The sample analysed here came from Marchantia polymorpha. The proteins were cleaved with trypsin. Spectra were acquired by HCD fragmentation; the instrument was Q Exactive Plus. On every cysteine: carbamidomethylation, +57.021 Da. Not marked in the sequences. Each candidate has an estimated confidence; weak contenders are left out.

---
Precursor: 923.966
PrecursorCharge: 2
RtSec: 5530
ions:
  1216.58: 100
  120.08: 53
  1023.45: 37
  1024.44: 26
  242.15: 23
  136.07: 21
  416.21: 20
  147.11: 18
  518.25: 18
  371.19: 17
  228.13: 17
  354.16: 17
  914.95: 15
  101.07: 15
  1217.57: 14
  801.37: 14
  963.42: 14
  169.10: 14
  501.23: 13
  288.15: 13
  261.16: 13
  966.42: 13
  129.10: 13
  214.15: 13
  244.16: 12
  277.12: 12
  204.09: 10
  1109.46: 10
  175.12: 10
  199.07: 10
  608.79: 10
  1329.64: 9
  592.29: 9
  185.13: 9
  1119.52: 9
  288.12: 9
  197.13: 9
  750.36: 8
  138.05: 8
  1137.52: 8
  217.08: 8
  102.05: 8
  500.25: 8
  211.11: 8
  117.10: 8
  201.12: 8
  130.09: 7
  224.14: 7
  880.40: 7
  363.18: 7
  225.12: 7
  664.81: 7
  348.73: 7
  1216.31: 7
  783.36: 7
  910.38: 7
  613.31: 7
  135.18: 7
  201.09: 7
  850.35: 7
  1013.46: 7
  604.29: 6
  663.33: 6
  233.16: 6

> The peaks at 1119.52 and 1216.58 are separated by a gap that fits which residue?
The separation is 97.06, consistent with proline (P) at residue mass 97.05.

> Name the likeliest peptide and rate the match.
1. QLEFLPGVLMDSTPN[+0.9840]GK: highly likely

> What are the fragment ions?
* 101.07 = a1
* 102.05 = imm(E)
* 120.08 = imm(F)
* 129.10 = y1-H2O
* 130.09 = y1-NH3
* 147.11 = y1
* 214.15 = a2
* 224.14 = b2-H2O
* 225.12 = b2-NH3
* 233.16 = internal FL-CO
* 242.15 = b2
* 261.16 = internal FL
* 277.12 = internal EF
* 354.16 = b3-NH3
* 371.19 = b3
* 416.21 = y4
* 500.25 = b4-H2O
* 501.23 = b4-NH3
* 518.25 = b4
* 604.29 = y6
* 608.79 = y12++
* 850.35 = y8
* 914.95 = precursor-H2O++
* 1119.52 = y11
* 1216.58 = y12

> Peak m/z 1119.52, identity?
The peak at m/z 1119.52 comes from y11, that is, the last 11 residues (GVLMDSTPNGK), charge 1+.